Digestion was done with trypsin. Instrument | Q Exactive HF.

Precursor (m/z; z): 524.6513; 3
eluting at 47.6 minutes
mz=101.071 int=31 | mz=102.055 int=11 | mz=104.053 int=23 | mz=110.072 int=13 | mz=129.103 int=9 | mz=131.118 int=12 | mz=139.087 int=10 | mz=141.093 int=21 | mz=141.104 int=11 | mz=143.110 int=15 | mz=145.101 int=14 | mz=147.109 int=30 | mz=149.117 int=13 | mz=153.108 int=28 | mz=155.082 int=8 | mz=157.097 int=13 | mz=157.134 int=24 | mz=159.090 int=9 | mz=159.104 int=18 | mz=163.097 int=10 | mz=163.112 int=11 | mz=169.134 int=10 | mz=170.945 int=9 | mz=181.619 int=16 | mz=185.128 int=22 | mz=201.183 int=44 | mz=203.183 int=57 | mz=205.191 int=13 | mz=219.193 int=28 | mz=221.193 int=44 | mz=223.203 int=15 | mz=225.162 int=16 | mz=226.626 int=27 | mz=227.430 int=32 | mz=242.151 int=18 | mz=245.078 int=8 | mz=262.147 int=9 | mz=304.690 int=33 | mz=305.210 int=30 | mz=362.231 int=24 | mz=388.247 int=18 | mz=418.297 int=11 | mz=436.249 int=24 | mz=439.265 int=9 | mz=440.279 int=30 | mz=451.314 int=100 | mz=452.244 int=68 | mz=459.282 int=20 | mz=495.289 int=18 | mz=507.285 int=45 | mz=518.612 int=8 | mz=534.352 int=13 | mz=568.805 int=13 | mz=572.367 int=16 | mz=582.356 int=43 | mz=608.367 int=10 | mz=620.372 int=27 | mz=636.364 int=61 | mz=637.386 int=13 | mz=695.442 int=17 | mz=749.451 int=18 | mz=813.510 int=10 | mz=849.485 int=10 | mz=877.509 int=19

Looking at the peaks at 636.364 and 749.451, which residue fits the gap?
Gap: 113.087 | Match: leucine or isoleucine (L/I) | Residue mass: 113.084

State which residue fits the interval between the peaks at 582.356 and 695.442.
The separation is 113.086, consistent with leucine or isoleucine (L/I) at residue mass 113.084.

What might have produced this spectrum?
(itraq8)-M(ox)AILQIMK(itraq8)
Confidence in the match: 0.99
Also possible: none close

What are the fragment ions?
{"451.314": "y1", "452.244": "b1", "636.364": "b3", "582.356": "y2", "101.071": "Imm-Q", "305.210": "intact tag", "104.053": "Imm-M", "459.282": "b2-CH4SO", "877.509": "b5", "749.451": "b4", "495.289": "a2", "695.442": "y3", "572.367": "b3-CH4SO", "608.367": "a3", "813.510": "b5-CH4SO"}

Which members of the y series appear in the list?
y1, y2 and y3.

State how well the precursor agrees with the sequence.
A theoretical m/z of 524.6539 puts the error at -5.0 ppm.

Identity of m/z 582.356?
Peak at m/z 582.356, assigned y2: the last 2 residues (MK), charge 1+.